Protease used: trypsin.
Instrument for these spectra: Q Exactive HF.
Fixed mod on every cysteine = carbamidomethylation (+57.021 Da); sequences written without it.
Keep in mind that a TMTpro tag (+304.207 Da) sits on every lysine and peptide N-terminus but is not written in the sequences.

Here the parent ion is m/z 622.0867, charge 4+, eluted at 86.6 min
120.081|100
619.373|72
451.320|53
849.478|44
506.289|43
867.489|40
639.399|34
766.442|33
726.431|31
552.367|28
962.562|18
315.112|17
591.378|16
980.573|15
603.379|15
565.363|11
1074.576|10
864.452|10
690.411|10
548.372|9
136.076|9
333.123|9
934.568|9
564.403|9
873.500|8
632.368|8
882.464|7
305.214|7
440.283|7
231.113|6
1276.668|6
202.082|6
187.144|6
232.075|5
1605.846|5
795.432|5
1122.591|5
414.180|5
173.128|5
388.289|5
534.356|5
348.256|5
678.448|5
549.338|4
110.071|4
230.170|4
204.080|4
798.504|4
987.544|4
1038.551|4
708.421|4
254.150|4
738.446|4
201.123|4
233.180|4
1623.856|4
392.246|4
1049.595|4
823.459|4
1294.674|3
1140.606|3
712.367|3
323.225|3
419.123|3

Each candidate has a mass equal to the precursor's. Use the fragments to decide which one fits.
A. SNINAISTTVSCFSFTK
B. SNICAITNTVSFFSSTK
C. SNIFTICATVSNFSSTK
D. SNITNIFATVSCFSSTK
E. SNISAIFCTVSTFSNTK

Option: C; peptide: SNIFTICATVSNFSSTK.

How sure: 99%
Peak assignments:
y1	451.320
y2	552.367
y3	639.399
y4	726.431
y5	873.500
y6	987.544
y7	1074.576
b1	392.246
b2	506.289
b3	619.373
b4	766.442
b5	867.489
b6	980.573
b7	1140.606
y2-H2O	534.356
y4-H2O	708.421
y16-H2O 2+	1038.551
b5-H2O	849.478
b6-H2O	962.562
b7-H2O	1122.591
b9-H2O	1294.674
a3	591.378
a4	738.446
TV-CO internal	173.128
TV internal	201.123
SN internal	202.082
CA-CO internal	204.080
CA internal	232.075
CAT-H2O internal	315.112
CAT internal	333.123
immonium F	120.081
cleaved tag	305.214